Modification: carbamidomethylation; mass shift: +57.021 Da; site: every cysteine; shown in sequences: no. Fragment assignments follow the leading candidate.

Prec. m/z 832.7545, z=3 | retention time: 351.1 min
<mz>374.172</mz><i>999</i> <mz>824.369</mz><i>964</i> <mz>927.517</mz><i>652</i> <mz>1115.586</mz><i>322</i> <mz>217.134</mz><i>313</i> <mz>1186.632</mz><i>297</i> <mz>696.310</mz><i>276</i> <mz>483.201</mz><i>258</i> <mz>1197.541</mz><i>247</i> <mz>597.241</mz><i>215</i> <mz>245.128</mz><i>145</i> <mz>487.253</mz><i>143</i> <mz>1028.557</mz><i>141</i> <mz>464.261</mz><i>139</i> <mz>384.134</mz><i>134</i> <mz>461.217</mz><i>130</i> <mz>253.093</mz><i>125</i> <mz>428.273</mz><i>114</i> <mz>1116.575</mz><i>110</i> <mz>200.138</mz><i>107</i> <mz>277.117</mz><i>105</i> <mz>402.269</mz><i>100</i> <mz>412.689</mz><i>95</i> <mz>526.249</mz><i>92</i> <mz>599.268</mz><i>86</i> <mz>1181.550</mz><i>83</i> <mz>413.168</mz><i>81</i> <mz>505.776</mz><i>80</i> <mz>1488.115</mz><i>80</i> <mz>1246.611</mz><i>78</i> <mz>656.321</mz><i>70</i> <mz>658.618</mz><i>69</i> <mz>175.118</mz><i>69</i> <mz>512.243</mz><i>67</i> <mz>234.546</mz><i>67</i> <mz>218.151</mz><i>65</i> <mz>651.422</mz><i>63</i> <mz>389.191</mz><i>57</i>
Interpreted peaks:
218.151 → y2
402.269 → y4
927.517 → y9
464.261 → y9++
1028.557 → y10
1115.586 → y11
1186.632 → y12
253.093 → b2
384.134 → b3
483.201 → b4
597.241 → b5
696.310 → b6
824.369 → b7
412.689 → b7++
461.217 → b8++
1197.541 → b10
599.268 → b10++
200.138 → y2-H2O
505.776 → y10-H2O++
217.134 → internal PF-CO
245.128 → internal PF
277.117 → internal FE
374.172 → internal PFE
413.168 → internal PDEA
487.253 → internal PFEI
526.249 → internal PDEAI
Ranked matches: {"DHMVNVQPFEIASTPDEAIALAK": 0.99}
Modifications: none | Calculated monoisotopic mass: 2495.2366 Da | Explained intensity: 87% | Neutral mass: 2495.242 Da

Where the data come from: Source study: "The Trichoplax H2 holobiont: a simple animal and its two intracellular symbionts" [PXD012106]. Sample from Trichoplax sp. H2. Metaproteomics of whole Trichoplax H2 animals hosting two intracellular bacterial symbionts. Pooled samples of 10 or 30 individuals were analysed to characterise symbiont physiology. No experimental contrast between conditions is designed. Experimental condition: material: whole animals. The sample was digested using trypsin. For these measurements the instrument was Q Exactive and fragmentation was done by HCD.